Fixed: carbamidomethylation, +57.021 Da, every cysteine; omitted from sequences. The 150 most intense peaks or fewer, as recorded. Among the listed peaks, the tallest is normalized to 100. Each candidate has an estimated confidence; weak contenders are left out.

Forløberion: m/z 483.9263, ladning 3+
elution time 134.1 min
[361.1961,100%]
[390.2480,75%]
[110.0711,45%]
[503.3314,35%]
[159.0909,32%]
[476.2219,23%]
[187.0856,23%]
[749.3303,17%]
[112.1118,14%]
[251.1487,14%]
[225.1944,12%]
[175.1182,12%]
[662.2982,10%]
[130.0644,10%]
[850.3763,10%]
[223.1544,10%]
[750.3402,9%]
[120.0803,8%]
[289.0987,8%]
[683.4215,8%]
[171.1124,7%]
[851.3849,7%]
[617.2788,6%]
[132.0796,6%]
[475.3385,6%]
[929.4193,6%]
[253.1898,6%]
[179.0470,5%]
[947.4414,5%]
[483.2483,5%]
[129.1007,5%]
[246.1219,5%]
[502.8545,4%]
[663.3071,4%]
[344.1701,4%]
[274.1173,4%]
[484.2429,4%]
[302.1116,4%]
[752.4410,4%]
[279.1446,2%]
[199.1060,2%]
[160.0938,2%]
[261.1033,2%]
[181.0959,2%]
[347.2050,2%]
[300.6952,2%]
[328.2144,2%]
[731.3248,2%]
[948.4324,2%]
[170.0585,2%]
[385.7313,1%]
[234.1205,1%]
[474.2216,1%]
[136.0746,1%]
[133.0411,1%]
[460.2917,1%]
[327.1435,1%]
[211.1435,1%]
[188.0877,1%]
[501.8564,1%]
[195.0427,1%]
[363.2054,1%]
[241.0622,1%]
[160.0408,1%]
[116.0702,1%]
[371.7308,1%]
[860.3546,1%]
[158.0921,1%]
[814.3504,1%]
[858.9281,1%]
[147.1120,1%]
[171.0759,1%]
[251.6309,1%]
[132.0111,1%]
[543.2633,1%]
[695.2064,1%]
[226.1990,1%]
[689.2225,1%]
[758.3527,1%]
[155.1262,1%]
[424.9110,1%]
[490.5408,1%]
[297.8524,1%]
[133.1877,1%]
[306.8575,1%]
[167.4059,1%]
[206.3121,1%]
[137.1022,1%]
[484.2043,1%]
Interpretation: (+26)-ILHLPTSWDWR
Match probability: 0.90
Other possibilities: -
Modifications: an acetaldehyde adduct on the N-terminus
Explained intensity: 78%
Organism: Homo sapiens
Residues the ladder does not order: I1-L2
Labelled peaks: 110.07 is immonium H, 112.11 is a1, 158.09 is y1-NH3, 159.09 is immonium W, 160.09 is immonium W isotope, 171.11 is int PT-CO, 175.12 is y1, 181.10 is int PT-H2O, 199.11 is int PT, 211.14 is int LP, 223.15 is int LH-CO, 225.19 is a2, 226.20 is a2 isotope, 246.12 is int SW-CO, 251.15 is int LH, 253.19 is b2, 274.12 is int SW, 300.70 is b5 2+, 302.11 is int WD, 344.17 is y2-NH3, 361.20 is y2, 385.73 is b7-H2O 2+, 390.25 is b3, 474.22 is y7 2+, 475.34 is a4, 476.22 is y3, 503.33 is b4, 662.30 is y4, 663.31 is y4 isotope, 683.42 is b6-H2O, 731.32 is y5-H2O, 749.33 is y5, 750.34 is y5 isotope, 850.38 is y6, 851.38 is y6 isotope, 929.42 is y7-H2O

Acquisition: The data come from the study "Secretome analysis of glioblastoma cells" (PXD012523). Sampled organism(s): Homo sapiens. The study asks which proteins glioblastoma cells secrete under hypoxia in a PERK-dependent way. Conditioned serum-free media from LN308 cells were collected after 72 h under hypoxia or normoxia, with or without the PERK inhibitor GSK2606414, and analysed by label-free shotgun proteomics. The sample: strain: LN308 glioblastoma cell line; material: conditioned medium (secretome); medium: serum-free DMEM; extract: ethanol-precipitated proteins, tryptic digest. Peptides were generated by digestion with trypsin. The mass spectrometer used for acquisition was Q Exactive.